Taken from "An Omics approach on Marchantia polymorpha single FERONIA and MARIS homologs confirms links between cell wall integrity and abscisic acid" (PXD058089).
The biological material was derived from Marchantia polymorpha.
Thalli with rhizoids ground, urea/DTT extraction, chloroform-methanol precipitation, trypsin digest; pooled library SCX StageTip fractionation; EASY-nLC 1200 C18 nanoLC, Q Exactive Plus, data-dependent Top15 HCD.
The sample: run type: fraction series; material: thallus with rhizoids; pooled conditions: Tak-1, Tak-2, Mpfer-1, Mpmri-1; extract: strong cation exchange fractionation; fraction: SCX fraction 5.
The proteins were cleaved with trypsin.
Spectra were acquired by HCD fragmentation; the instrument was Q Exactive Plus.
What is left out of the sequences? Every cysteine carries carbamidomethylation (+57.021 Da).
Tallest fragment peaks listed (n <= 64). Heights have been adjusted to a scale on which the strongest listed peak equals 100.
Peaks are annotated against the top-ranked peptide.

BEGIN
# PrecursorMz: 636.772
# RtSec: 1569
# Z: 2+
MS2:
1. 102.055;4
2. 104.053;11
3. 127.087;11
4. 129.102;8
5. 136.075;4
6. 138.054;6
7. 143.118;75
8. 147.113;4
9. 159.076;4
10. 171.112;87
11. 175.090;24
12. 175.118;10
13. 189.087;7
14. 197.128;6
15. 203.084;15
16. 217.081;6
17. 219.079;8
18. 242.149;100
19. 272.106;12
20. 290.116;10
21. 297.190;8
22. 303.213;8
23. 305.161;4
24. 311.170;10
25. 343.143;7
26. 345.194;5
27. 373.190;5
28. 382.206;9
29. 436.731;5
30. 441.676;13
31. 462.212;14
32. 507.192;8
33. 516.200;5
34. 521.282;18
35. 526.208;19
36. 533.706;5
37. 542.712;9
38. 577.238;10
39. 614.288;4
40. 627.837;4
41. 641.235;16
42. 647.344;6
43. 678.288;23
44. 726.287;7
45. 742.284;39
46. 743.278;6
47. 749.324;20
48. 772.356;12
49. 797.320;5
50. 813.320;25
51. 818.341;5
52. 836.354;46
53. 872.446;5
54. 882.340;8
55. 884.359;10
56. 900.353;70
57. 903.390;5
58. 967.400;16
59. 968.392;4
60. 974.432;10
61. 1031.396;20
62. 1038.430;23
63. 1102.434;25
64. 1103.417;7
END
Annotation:
* 242.149 = b3
* 171.112 = b2
* 143.118 = a2
* 900.353 = y8
* 836.354 = y8-CH4SO
* 742.284 = y6
* 1102.434 = y10
* 813.320 = y7
* 175.090 = AM-CO internal
* 1038.430 = y10-CH4SO
* 678.288 = y6-CH4SO
* 1031.396 = y9
* 749.324 = y7-CH4SO
* 526.208 = y4
* 641.235 = y5
* 967.400 = y9-CH4SO
* 203.084 = AM internal
* 462.212 = y4-CH4SO
* 441.676 = y8-H2O++
* 272.106 = AMS-H2O internal
* 104.053 = Imm-M
* 577.238 = y5-CH4SO
* 290.116 = AMS internal
* 175.118 = y1
* 542.712 = y10-H2O++
* 507.192 = y9-H2O++
* 219.079 = MS internal
* 882.340 = y8-H2O
* 189.087 = TD-CO internal
* 217.081 = TD internal
* 373.190 = b4
* 516.200 = y9++
* 345.194 = a4
* 159.076 = SA internal
Proposed peptide: AVAMSATDGM[Oxidation]M[Oxidation]R - secure
Calculated mass: 1271.5308 Da
Bond coverage: 8 of 11
Protein match: ATP synthase subunit beta, chloroplastic (atpB, P06284)
Protein positions: 74-85
Taxon: Marchantia polymorpha
Neutral mass: 1271.529 Da